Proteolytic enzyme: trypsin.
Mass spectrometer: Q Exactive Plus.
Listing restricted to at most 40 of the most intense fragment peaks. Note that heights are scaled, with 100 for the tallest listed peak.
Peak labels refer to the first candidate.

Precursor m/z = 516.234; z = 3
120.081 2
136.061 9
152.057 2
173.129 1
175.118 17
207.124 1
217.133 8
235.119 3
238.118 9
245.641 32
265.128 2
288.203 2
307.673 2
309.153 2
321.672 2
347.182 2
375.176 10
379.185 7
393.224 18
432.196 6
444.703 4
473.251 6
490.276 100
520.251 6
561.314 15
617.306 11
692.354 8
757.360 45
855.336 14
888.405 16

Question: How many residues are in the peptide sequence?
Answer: Length: 14 residues.

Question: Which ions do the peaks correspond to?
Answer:
120.08 imm(F)
175.12 y(1)
207.12 int PH-CO
235.12 int PH
238.12 b(3)-H3PO4
245.64 y(4)(2+)
265.13 b(6)-H3PO4(2+)
321.67 b(7)-H3PO4(2+)
375.18 b(4)-H3PO4
379.19 b(8)-H3PO4(2+)
393.22 y(3)
432.20 b(5)-H3PO4
444.70 b(9)-H3PO4(2+)
473.25 y(4)-NH3
490.28 y(4)
561.31 y(5)
617.31 int PHGPLD
692.35 y(6)
757.36 b(8)-H3PO4
855.34 b(8)
888.41 b(9)-H3PO4

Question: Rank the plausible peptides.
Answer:
  S[Phospho]APHGPLDMAPFAR: very strong

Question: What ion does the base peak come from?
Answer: It is y(4) at m/z 490.276: the last 4 residues (PFAR), charge 1+.